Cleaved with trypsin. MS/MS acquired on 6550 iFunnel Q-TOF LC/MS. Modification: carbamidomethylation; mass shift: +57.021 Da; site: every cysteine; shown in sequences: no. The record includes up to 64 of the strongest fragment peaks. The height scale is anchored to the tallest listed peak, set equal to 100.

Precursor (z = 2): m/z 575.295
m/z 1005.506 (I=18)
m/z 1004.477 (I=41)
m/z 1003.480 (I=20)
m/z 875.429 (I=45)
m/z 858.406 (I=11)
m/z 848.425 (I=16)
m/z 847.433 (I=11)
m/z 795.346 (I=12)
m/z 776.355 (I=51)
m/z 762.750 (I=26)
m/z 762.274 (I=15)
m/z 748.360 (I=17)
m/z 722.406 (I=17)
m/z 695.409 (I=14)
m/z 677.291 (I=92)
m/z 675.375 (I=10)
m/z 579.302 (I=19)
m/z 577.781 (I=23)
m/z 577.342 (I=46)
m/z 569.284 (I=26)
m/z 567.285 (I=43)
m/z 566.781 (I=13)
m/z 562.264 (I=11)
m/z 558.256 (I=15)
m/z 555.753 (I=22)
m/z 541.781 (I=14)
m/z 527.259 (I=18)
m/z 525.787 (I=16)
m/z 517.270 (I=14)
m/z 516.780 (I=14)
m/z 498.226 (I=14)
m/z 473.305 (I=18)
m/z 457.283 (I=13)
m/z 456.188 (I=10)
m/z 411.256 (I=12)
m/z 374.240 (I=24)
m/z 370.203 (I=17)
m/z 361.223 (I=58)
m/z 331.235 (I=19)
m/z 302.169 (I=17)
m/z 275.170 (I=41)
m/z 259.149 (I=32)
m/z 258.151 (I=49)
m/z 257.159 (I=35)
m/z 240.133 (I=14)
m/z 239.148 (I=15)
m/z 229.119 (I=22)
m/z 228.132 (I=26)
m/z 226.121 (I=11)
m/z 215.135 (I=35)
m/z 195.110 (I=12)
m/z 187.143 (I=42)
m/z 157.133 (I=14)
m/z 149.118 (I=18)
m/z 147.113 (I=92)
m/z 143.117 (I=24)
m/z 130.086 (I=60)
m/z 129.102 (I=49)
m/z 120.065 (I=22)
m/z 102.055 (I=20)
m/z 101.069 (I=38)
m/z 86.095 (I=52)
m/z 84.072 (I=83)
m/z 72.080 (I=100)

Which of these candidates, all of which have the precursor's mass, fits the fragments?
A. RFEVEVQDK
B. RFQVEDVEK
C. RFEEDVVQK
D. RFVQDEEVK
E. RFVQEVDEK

Option: C; peptide: RFEEDVVQK.

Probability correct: 99%
Interpreted peaks: [(72.080, "immonium V"), (147.113, "y_1"), (677.291, "b_5"), (130.086, "y_1-NH3"), (776.355, "b_6"), (129.102, "y_1-H2O"), (875.429, "b_7"), (275.170, "y_2"), (257.159, "y_2-H2O"), (374.240, "y_3"), (102.055, "immonium E"), (1003.480, "b_8"), (473.305, "y_4"), (748.360, "a_6"), (566.781, "p-NH3 2+"), (562.264, "b_4"), (858.406, "b_7-NH3"), (847.433, "a_7")]